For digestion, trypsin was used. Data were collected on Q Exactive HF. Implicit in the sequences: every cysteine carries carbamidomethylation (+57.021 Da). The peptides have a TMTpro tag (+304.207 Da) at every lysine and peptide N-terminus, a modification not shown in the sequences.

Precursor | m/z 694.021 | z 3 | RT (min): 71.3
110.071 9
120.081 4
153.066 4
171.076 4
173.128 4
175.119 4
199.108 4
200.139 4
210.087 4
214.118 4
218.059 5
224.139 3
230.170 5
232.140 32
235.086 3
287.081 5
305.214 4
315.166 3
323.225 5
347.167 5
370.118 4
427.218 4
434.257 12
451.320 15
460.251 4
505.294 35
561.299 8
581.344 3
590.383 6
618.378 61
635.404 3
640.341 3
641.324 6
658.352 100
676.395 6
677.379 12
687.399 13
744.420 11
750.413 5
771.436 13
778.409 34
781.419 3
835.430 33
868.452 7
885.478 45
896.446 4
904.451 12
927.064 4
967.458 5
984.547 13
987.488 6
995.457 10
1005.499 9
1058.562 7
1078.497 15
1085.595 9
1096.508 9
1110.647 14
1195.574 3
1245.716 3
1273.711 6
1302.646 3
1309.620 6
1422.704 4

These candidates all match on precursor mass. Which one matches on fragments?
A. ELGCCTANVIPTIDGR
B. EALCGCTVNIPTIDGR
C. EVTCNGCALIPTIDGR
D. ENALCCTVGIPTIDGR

B.

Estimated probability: 0.99
Explained peaks: 658.352 [y6] | 618.378 [b3] | 885.478 [y8] | 505.294 [b2] | 778.409 [b4] | 835.430 [b5] | 232.140 [y2] | 1078.497 [b7-H2O] | 984.547 [y9] | 771.436 [y7] | 434.257 [b1] | 995.457 [b6] | 1085.595 [y10] | 1096.508 [b7] | 561.299 [y5] | 868.452 [y8-NH3] | 641.324 [y6-NH3] | 1309.620 [b9] | 590.383 [a3] | 750.413 [a4] | 218.059 [int CG] | 347.167 [y3] | 175.119 [y1] | 305.214 [tag ion] | 460.251 [y4] | 1422.704 [b10] | 427.218 [int PTID] | 199.108 [int PT] | 214.118 [int VN] | 640.341 [y6-H2O] | 1302.646 [y12] | 1195.574 [b8] | 315.166 [int TVN]